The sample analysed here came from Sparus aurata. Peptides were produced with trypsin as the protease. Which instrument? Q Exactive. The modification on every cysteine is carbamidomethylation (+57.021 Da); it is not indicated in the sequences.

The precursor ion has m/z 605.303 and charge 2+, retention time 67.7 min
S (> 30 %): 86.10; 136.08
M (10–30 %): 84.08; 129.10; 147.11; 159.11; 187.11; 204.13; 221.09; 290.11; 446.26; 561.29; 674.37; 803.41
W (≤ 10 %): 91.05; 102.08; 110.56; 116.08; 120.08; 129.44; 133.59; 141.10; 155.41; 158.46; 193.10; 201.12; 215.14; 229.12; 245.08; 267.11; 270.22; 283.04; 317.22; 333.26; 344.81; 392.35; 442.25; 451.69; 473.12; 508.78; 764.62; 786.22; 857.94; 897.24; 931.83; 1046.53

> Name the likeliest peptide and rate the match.
- YGSVEIDELGK (99%)

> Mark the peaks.
ion	m/z
imm Y	136.08
imm L/I	86.10
b2	221.09
y6	674.37
b3-H2O	290.11
y7	803.41
y5	561.29
y2	204.13
y2-NH3	187.11
y1-H2O	129.10
imm K-NH3	84.08
y4	446.26
y1	147.11
int VE-CO	201.12
a2	193.10
int VE	229.12
int DE	245.08
y3	317.22
y10	1046.53

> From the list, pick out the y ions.
y1, y2, y3, y4, y5, y6, y7 and y10.

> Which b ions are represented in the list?
b2.

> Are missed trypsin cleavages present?
None were missed.

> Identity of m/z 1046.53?
You are looking at y10 at m/z 1046.53, which corresponds to the last 10 residues (GSVEIDELGK), charge 1+.